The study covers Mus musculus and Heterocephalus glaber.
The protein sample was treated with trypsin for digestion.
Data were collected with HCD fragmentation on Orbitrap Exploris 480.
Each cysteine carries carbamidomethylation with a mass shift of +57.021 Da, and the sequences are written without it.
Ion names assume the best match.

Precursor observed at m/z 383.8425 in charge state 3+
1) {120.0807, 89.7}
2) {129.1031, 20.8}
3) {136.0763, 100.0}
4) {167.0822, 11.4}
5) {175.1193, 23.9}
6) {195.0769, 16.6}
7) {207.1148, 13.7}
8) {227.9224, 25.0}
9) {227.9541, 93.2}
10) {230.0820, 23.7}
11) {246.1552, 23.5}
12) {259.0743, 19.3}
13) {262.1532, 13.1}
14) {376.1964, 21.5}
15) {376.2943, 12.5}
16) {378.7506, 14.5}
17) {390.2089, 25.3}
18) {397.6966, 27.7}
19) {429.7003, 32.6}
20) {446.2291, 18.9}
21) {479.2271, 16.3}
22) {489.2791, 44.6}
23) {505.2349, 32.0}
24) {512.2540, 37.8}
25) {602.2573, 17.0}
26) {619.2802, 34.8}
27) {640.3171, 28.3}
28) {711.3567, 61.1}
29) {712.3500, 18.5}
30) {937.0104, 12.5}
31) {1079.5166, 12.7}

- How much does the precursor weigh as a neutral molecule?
  In daltons, 1148.506, from (m/z − 1.00728) × 3.

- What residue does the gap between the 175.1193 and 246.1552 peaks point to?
  They sit 71.0359 apart, and that matches alanine (A) (residue mass 71.0371).

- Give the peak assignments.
    175.1193 y1 +R
  246.1552 y2 +A
  512.2540 y4 +EH
  640.3171 y5 +Q
  711.3567 y6 +A
  429.7003 y7 2+ +M(ox)
  397.6966 y7-CH4SO 2+
  136.0763 imm Y

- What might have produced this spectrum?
  GAYM(ox)AQEHAR
Confidence in the match: 0.99

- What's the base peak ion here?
  m/z 136.0763: imm Y, the immonium ion of tyrosine.